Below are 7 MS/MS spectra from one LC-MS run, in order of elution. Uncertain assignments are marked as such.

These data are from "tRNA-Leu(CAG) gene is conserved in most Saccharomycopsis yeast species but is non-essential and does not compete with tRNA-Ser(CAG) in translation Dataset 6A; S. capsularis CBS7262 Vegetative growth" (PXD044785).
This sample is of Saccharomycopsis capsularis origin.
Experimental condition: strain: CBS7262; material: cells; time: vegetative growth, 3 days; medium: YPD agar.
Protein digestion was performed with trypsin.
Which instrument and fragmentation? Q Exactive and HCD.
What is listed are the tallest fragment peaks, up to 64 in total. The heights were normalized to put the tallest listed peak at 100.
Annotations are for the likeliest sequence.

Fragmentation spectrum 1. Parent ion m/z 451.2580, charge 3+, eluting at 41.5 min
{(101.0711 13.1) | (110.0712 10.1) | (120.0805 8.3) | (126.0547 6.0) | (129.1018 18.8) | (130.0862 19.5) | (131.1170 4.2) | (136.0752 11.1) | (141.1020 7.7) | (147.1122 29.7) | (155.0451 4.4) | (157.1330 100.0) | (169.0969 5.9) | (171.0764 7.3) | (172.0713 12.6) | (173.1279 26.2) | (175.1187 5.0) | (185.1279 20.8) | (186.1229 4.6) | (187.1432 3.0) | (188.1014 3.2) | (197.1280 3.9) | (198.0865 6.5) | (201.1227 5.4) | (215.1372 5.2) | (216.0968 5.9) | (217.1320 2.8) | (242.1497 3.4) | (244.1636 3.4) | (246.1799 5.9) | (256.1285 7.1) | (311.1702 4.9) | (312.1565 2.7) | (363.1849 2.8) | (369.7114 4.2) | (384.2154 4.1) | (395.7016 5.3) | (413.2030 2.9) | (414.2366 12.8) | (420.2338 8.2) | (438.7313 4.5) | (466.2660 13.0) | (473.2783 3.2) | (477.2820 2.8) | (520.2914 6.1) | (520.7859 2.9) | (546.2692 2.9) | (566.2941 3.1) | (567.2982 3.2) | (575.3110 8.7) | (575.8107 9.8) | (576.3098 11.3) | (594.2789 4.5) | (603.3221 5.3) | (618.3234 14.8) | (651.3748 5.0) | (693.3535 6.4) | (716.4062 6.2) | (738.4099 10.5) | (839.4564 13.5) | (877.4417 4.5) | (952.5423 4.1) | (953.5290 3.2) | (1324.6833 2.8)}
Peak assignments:
101.07	immonium Q
129.10	y1-H2O
130.09	y1-NH3
136.08	immonium Y
147.11	y1
157.13	a2
173.13	internal-SL-CO
185.13	b2
187.14	internal-LT-CO
188.10	internal-QS-CO
197.13	internal-LT-H2O
198.09	internal-QS-H2O
201.12	internal-SL
215.14	internal-LT
216.10	internal-QS
242.15	internal-LQ
246.18	y2
369.71	y6 2+
420.23	y7 2+
466.27	y4
520.29	y9 2+
575.31	y10-H2O 2+
575.81	y10-NH3 2+
576.31	y10-NH3 2+ iso1
603.32	b11 2+
651.37	y5
738.41	y6
839.46	y7
952.54	y8
Peptide call: ALQSLTSK[+57.0215]GYVK
Confidence: 0.75
Next best: none

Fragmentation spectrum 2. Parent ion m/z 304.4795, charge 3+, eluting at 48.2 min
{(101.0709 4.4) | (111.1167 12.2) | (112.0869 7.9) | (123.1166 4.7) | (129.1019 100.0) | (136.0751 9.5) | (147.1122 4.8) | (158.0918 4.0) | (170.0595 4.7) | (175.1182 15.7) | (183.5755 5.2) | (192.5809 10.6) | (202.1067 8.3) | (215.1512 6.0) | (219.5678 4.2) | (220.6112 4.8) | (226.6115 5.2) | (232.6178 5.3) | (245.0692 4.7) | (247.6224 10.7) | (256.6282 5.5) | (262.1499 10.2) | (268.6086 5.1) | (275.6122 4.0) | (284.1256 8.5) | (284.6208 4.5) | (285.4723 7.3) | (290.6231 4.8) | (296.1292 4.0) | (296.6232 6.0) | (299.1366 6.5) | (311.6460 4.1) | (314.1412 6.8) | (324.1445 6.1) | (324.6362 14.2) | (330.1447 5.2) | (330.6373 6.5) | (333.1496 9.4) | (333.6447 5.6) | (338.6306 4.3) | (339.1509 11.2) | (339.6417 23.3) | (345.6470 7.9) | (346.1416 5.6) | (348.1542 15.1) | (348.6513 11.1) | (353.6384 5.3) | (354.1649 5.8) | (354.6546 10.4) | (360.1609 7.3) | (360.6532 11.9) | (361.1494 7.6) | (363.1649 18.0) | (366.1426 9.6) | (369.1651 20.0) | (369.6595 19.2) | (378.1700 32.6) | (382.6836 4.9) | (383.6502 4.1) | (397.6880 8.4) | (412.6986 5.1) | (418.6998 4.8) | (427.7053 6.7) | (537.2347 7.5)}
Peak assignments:
101.07	immonium Q
112.09	immonium R-NH3
129.10	a2
158.09	y1-NH3
175.12	y1
262.15	y2
285.47	y7 3+
314.14	y5 2+
369.17	y6-H2O 2+
369.66	y6-NH3 2+
378.17	y6 2+
418.70	y7-H2O 2+
427.71	y7 2+
Peptide call: GVQDVLSR plus a calcium ion in place of two protons (+37.947 Da), site not determined
Confidence: 0.90
Next best: none

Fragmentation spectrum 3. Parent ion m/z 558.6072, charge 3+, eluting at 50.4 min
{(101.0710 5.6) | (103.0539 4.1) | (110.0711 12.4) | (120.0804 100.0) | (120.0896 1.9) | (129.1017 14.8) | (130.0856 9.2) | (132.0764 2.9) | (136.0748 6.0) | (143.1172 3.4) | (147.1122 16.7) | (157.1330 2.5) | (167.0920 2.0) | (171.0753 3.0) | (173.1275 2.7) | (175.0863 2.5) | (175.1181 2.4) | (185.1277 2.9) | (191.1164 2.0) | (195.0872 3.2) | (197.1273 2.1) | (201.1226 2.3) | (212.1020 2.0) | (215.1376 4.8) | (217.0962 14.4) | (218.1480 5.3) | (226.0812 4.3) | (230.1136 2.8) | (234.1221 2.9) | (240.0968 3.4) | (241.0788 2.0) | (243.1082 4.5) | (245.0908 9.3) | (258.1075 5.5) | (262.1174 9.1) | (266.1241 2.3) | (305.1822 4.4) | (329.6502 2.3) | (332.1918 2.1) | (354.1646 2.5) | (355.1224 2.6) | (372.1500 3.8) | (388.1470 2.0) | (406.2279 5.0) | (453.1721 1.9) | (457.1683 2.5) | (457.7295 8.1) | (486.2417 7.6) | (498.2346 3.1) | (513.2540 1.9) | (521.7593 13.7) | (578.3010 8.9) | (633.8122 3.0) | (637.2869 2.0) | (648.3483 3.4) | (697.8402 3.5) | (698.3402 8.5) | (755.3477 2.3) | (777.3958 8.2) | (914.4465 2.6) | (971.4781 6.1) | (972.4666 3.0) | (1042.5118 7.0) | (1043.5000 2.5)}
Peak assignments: none made
Peptide call: unidentified

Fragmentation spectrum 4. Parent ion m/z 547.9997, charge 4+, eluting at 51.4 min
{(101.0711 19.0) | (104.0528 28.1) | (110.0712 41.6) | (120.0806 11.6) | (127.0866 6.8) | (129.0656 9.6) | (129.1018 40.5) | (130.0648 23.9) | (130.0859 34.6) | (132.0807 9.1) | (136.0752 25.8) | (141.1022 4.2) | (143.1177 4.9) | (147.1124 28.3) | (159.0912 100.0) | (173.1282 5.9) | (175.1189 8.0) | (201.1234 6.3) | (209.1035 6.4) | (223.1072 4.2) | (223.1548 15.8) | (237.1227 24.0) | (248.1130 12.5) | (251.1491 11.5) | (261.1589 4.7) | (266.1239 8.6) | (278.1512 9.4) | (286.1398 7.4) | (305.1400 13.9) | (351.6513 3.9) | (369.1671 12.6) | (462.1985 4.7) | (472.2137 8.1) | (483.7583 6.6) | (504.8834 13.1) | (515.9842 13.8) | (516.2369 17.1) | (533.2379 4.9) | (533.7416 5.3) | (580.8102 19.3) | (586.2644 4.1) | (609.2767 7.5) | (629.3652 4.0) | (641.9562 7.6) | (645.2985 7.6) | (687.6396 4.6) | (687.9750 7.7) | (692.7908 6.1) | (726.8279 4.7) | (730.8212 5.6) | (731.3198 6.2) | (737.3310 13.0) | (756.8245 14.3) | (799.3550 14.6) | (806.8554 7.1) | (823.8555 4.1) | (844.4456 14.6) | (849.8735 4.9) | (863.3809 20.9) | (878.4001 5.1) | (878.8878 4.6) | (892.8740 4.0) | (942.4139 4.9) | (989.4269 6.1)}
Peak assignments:
101.07	a2
104.05	immonium M
110.07	immonium H
120.08	immonium F
129.07	b2
129.10	y1-H2O
130.09	y1-NH3
147.11	y1
159.09	immonium W
209.10	internal-AH
248.11	b3-H2O
266.12	b3
278.15	y2
369.17	b7 2+
472.21	internal-ARED
504.88	b13 3+
515.98	y16 4+
516.24	y16 4+ iso1
533.74	y17 4+
641.96	y15 3+
687.64	y16 3+
687.98	y16 3+ iso1
726.83	y11 2+
737.33	b7
756.82	b13 2+
863.38	b15 2+
Peptide call: GAHAREDFP[+15.9949]ERDDVNWMK
Confidence: 0.25
Next best: none

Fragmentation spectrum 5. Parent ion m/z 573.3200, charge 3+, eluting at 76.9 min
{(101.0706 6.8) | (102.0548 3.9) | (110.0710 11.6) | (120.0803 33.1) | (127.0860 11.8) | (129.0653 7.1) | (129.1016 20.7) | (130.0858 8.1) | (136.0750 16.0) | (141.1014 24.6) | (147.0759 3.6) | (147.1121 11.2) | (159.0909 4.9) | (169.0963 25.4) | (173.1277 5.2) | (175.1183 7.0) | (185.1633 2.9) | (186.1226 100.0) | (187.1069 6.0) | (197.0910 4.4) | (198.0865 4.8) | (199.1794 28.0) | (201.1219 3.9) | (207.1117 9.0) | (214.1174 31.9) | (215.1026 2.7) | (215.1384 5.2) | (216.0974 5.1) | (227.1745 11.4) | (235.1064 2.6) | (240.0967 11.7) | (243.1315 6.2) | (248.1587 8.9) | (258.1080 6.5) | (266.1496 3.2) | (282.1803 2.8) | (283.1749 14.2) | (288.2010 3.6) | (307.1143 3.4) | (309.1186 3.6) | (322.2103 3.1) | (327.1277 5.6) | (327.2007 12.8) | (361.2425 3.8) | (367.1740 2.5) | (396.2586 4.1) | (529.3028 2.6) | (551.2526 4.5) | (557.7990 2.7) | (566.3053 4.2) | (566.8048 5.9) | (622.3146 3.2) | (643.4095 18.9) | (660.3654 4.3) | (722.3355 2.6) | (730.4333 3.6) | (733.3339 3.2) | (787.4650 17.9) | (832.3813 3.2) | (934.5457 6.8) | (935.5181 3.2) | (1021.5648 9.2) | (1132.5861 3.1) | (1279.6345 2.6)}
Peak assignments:
101.07	immonium Q
102.05	immonium E
120.08	immonium F
129.10	y1-H2O
130.09	y1-NH3
147.11	y1
186.12	a2
197.09	b2-NH3
198.09	internal-QS-H2O
199.18	internal-LI-CO
207.11	internal-SF-CO
214.12	b2
215.14	internal-IT
216.10	internal-QS
227.17	internal-LI
235.11	internal-SF
240.10	internal-EQ-H2O
243.13	internal-IE
248.16	y2
258.11	internal-EQ
283.17	internal-PK[+57.0215]
322.21	y5 2+
327.20	b3
361.24	y3
396.26	internal-PK[+57.0215]I
566.31	y10-H2O 2+
566.80	y10-NH3 2+
643.41	y5
787.47	y7
1021.56	y9
1132.59	y10-NH3
Peptide call: NVLIEQSFGSPK[+57.0215]ITK
Confidence: 0.75
Next best: none

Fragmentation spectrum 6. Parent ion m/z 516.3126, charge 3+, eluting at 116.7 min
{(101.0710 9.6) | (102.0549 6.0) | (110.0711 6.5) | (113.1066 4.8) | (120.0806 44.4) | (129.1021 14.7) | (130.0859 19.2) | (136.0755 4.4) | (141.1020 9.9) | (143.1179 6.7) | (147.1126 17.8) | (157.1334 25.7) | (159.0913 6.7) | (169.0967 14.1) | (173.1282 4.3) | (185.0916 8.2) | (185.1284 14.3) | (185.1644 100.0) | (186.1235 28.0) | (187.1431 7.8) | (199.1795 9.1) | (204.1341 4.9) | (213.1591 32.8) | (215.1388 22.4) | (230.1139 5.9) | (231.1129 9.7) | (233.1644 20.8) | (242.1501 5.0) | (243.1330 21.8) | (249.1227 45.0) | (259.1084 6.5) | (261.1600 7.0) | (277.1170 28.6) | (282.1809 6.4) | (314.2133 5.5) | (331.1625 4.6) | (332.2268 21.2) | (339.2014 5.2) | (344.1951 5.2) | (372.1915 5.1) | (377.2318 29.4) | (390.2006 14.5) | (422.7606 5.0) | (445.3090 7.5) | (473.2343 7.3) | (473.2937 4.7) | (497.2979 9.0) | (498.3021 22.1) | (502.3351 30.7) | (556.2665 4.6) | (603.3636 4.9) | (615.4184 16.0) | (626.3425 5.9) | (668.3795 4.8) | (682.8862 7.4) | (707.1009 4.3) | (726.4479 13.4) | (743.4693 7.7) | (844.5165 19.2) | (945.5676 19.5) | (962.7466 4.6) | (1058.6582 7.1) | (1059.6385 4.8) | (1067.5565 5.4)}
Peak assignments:
101.07	immonium Q
102.05	immonium E
120.08	immonium F
129.10	y1-H2O
130.09	y1-NH3
147.11	y1
185.16	a2
187.14	internal-LT-CO
213.16	b2
215.14	internal-LT
230.11	internal-TQ
233.16	internal-FL-CO
242.15	internal-QL
243.13	internal-LE
249.12	internal-EF-CO
259.11	internal-EF-H2O
261.16	internal-FL
277.12	internal-EF
314.21	a3
331.16	internal-TTQ
332.23	y2
372.19	internal-LEF-H2O
390.20	internal-LEF
422.76	y7 2+
445.31	y3
473.29	y8 2+
502.34	y4
603.36	y10 2+
615.42	y5
726.45	y6-NH3
743.47	y6
844.52	y7
945.57	y8
1058.66	y9
Peptide call: VLEFLTTQLGLK[+57.0215]K
Confidence: 0.75
Next best: none

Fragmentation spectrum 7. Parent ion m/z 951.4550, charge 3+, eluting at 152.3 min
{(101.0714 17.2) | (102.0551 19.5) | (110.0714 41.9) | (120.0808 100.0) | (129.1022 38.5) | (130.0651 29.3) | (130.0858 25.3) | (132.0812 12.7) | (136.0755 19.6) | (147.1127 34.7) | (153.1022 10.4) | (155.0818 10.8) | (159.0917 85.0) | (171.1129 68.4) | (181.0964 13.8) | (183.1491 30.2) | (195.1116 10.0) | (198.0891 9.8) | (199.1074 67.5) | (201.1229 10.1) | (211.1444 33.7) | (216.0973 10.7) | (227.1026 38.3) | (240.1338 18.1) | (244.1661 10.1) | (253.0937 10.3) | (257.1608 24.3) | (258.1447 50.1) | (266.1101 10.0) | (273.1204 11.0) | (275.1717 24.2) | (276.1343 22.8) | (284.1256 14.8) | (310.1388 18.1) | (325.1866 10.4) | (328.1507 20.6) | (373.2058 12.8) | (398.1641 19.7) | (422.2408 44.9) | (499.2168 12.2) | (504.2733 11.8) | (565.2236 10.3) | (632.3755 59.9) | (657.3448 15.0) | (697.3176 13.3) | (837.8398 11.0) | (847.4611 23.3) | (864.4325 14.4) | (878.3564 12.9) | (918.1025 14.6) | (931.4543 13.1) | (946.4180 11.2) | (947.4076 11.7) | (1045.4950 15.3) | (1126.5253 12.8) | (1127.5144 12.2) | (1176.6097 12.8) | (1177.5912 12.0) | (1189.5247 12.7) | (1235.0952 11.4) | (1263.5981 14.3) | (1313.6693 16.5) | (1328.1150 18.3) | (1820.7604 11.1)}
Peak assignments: none made
Peptide call: none found